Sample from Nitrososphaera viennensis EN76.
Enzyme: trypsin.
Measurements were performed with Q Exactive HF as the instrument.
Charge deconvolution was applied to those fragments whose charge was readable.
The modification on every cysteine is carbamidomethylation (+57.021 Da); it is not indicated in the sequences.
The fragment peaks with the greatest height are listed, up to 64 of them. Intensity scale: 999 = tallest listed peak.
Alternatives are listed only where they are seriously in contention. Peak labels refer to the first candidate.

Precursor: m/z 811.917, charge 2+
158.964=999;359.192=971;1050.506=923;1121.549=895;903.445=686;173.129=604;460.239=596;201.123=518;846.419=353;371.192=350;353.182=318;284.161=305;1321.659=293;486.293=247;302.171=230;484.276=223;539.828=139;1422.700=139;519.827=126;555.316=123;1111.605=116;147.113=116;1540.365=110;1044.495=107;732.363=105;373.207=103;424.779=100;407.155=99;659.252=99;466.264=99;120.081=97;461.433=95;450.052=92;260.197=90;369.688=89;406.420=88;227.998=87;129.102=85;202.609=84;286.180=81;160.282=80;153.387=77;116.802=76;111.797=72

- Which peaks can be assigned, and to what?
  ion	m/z
y1+ +K	147.113
y3+ +PD	359.192
y4+ +T	460.239
y8+	846.419
y9+ +G	903.445
y11+ +AF	1121.549
y13+ +SL	1321.659
y14+ +T	1422.700
b2+ +SI	201.123
b3+ +T	302.171
b11+	1050.506
y1-H2O+	129.102
b3-H2O+	284.161
b4-H2O+	371.192
b5-H2O+	484.276
b6-H2O+	555.316
a2+	173.129
int TSLA	373.207
int FGSD	407.155
Imm-F	120.081

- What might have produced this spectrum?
  - SITSLAFGSDAITPDK, 99%

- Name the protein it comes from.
  PsbP C-terminal domain-containing protein (NVIE_006030, A0A060HMK5), residues 199 to 214.